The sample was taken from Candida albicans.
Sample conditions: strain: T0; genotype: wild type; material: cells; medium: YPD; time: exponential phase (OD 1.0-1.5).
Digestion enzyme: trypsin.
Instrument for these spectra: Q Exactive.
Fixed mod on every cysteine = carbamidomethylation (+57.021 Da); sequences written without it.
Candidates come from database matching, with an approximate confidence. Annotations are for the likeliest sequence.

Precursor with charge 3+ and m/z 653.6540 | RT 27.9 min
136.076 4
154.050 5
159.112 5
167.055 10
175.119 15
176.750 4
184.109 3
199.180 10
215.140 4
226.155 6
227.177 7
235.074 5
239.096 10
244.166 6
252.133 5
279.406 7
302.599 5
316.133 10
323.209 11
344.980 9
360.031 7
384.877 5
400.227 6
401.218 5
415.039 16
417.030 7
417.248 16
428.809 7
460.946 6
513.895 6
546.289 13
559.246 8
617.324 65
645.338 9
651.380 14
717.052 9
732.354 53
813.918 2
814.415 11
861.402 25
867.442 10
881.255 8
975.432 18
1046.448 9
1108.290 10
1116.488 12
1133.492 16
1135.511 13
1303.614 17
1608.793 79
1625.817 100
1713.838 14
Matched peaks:
| m/z | ion |
|---|---|
| 175.119 | y1 |
| 417.248 | y3 |
| 546.289 | y4 |
| 617.324 | y5 |
| 732.354 | y6 |
| 861.402 | y7 |
| 975.432 | y8 |
| 1133.492 | y10 |
| 1303.614 | y12 |
| 1625.817 | y15 |
| 400.227 | y3-NH3 |
| 1116.488 | y10-NH3 |
| 1608.793 | y15-NH3 |
| 316.133 | b3-H2O |
| 159.112 | a2 |
| 226.155 | int(PK) |
| 235.074 | int(SM(+15.99)) |
| 323.209 | int(PPK) |
Candidate: VSM(+15.99)PPKAVSANEDAELER
Probability correct: 99%
PTMs: oxidation on M3
Calculated monoisotopic mass: 1957.9415 Da
Precursor mass error: -0.7 ppm
Bond coverage: 10 of 17
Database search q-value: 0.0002
Taxon: Candida albicans
Measured neutral mass: 1957.940 Da
Order not fixed by the main ion series: V1-M3, P4-K6, A7-V8, S9-A10, L16-E17